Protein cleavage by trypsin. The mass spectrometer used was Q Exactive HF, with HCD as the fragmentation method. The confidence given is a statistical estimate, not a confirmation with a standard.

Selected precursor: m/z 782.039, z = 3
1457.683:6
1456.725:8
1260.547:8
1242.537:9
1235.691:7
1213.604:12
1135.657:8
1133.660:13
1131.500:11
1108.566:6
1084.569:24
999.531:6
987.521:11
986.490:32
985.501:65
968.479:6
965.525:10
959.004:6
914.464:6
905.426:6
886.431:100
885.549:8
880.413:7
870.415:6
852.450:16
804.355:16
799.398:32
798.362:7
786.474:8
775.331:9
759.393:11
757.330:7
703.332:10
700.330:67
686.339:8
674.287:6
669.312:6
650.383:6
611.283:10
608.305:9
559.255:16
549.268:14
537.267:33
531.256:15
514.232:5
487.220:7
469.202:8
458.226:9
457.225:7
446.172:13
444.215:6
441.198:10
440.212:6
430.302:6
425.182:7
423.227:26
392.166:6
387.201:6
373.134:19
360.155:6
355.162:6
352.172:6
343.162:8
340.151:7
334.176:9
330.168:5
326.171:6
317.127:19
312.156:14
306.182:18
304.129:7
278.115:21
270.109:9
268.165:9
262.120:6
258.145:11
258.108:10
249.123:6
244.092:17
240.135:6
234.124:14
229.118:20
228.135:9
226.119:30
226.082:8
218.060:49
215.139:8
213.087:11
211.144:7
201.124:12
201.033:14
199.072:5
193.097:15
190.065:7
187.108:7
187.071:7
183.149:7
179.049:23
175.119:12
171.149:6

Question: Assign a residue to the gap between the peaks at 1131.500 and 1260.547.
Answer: A gap of 129.047 fits glutamate (E), residue mass 129.043.

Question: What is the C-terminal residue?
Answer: Lysine (K).

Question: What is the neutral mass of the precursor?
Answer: Take the m/z, subtract 1.00728, multiply what remains by 3, and you get 2343.095 Da.

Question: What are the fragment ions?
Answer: {"423.23": "y(3) +FEK", "537.27": "y(4) +N", "700.33": "y(5) +Y", "799.40": "y(6) +V", "886.43": "y(7) +S", "985.50": "y(8) +V", "1084.57": "y(9) +V", "1213.60": "y(10) +E", "218.06": "b(2) +GC(cam)", "317.13": "b(3) +V", "446.17": "b(4) +E", "559.26": "b(5) +L", "674.29": "b(6) +D", "775.33": "b(7) +T", "1131.50": "b(10) +LNE", "1260.55": "b(11) +E", "258.15": "y(2)-H2O", "968.48": "y(8)-NH3", "1242.54": "b(11)-H2O", "190.07": "a(2)", "531.26": "a(5)", "187.11": "VS internal", "201.12": "VE-CO internal", "215.14": "TL internal", "226.08": "NE-H2O internal", "228.14": "LN internal", "229.12": "VE internal", "234.12": "NF-CO internal", "244.09": "NE internal", "262.12": "NF internal", "278.12": "YN internal", "312.16": "LDT-H2O internal", "330.17": "LDT internal", "373.13": "NEE internal", "425.18": "YNF internal", "458.23": "TLNE internal"}

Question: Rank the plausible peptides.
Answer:
  GC(cam)VELDTLNEEVVSVYNFEK, near certain, 99%

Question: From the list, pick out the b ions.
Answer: b2, b3, b4, b5, b6, b7, b10 and b11.

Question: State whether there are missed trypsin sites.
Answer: No missed sites.